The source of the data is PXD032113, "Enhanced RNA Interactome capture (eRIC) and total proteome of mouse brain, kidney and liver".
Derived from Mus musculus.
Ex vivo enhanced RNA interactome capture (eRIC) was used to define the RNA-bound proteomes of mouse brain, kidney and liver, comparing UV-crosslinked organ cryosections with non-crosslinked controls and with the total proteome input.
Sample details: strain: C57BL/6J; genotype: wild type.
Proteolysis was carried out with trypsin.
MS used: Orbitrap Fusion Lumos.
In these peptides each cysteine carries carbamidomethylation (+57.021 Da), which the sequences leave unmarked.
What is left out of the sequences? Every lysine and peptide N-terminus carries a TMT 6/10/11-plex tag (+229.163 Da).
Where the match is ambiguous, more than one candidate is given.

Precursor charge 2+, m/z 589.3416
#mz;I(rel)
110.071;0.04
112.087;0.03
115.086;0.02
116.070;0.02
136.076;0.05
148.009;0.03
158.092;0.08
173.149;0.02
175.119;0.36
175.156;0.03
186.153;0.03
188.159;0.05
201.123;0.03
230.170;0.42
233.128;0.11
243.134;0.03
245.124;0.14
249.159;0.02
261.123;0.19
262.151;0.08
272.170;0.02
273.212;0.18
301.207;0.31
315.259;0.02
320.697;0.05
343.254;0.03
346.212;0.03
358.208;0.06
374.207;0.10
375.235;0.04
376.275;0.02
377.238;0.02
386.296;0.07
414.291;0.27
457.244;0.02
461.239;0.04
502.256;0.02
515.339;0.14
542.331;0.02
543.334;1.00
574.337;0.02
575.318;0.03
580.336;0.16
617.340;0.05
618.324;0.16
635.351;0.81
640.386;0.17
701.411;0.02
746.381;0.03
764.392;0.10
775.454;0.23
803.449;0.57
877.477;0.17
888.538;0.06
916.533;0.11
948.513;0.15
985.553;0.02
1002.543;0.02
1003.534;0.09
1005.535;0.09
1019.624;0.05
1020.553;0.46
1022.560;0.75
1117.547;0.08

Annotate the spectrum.
* 175.119 = y1
* 262.151 = y2
* 375.235 = y3
* 635.351 = y5
* 764.392 = y6
* 877.477 = y7
* 301.207 = b1
* 414.291 = b2
* 543.334 = b3
* 640.386 = b4
* 803.449 = b5
* 916.533 = b6
* 158.092 = y1-NH3
* 245.124 = y2-NH3
* 358.208 = y3-NH3
* 617.340 = y5-H2O
* 618.324 = y5-NH3
* 746.381 = y6-H2O
* 985.553 = b7-H2O
* 273.212 = a1
* 386.296 = a2
* 515.339 = a3
* 775.454 = a5
* 888.538 = a6
* 580.336 = precursor-H2O++
* 201.123 = internal IS
* 233.128 = internal PY-CO
* 243.134 = internal LE
* 261.123 = internal PY
* 374.207 = internal PYI
* 461.239 = internal PYIS
* 112.087 = Imm-R-NH3
* 136.076 = Imm-Y
* 230.170 = whole tag

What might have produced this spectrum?
ALEPYISR, probability 99%

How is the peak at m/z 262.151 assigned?
The m/z 262.151 peak is y2, meaning the last 2 residues (SR), charge 1+.

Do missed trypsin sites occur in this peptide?
It has none.

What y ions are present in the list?
y1, y2, y3, y5, y6 and y7.

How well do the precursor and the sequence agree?
Error -1.6 ppm vs. calculated m/z 589.3426.